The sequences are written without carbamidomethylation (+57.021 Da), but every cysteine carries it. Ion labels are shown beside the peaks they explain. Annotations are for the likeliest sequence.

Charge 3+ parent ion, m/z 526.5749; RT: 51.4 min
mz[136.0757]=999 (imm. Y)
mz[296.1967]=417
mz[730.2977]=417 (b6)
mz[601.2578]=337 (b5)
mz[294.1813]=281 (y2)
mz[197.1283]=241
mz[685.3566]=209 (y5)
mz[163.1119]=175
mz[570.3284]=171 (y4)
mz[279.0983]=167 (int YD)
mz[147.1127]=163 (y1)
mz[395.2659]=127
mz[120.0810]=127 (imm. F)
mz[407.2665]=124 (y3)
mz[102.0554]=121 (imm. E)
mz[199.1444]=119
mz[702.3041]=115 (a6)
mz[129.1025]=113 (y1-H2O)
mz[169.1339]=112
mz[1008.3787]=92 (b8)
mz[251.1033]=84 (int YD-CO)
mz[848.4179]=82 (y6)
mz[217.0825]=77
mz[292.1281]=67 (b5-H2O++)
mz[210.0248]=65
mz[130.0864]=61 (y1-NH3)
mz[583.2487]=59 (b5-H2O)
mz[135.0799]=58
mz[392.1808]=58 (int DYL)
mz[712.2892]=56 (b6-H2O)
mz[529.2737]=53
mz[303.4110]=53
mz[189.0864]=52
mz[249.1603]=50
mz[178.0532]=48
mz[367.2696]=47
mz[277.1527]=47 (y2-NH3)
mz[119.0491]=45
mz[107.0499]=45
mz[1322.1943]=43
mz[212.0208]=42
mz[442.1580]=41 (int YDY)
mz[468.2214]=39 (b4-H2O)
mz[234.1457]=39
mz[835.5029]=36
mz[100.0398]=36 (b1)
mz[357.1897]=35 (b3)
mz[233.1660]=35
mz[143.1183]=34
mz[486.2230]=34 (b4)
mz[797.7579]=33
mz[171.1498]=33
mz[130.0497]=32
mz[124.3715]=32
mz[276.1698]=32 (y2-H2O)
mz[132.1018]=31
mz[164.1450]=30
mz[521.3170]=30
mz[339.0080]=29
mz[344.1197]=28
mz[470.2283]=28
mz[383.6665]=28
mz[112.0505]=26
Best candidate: [Acetyl]-GTREDEYDYLFK (confidence 99%)
Backbone bonds with an ion: 10 of 11

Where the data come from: For digestion, trypsin was used. Mass spectrometer Q Exactive, fragmentation HCD.